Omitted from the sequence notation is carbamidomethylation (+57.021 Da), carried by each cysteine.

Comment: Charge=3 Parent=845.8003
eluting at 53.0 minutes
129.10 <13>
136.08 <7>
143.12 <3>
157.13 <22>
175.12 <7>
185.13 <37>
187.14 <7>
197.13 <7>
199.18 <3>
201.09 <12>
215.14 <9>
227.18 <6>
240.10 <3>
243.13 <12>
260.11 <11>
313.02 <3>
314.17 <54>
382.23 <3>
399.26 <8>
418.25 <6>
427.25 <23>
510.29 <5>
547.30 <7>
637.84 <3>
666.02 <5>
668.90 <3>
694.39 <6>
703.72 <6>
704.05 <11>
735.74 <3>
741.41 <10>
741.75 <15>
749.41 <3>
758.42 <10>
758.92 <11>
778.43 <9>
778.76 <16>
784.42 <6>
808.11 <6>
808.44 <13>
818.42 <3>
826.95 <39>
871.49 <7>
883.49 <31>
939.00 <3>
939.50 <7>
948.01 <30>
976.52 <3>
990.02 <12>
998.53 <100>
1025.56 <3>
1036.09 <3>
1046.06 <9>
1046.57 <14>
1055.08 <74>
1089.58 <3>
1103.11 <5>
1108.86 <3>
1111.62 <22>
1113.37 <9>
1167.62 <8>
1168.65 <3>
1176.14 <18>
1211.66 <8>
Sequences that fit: {"IAELLTELHQLIKQTQEERSR": "high"}
PTMs: none
Elemental formula: C109H187N33O36
Mass error: -1.0 ppm
From protein: SAGA-associated factor 29 (SGF29, Q96ES7)
Taxon: Homo sapiens
Measured neutral mass: 2534.379 Da
Order not fixed by the main ion series: I12-E17, R19-S20
Peak annotations: a2 = 157.13, y1 = 175.12, b2 = 185.13, int(LT-CO) = 187.14, int(LT-H2O) = 197.13, int(LL-CO) = 199.18, int(AE) = 201.09, int(LT) = 215.14, int(LL) = 227.18, int(EL) = 243.13, b3 = 314.17, a4 = 399.26, y3 = 418.25, b4 = 427.25, y4 = 547.30, y10^2+ = 637.84, y11^2+ = 694.39, y18^3+ = 741.41, y18^3+ isotope = 741.75, y12-H2O^2+ = 749.41, y12^2+ = 758.42, y12^2+ isotope = 758.92, y19^3+ = 784.42, y20^3+ = 808.11, y20^3+ isotope = 808.44, y13^2+ = 826.95, y14^2+ = 883.49, y15-H2O^2+ = 939.00, y15-NH3^2+ = 939.50, y15^2+ = 948.01, y16-NH3^2+ = 990.02, y16^2+ = 998.53, y17-H2O^2+ = 1046.06, y17-NH3^2+ = 1046.57, y17^2+ = 1055.08, y18-NH3^2+ = 1103.11, y18^2+ = 1111.62, y19-NH3^2+ = 1167.62, y19^2+ = 1176.14, y20^2+ = 1211.66

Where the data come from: Sampled organism(s): Homo sapiens. Enzyme: trypsin. Fragmentation type: HCD.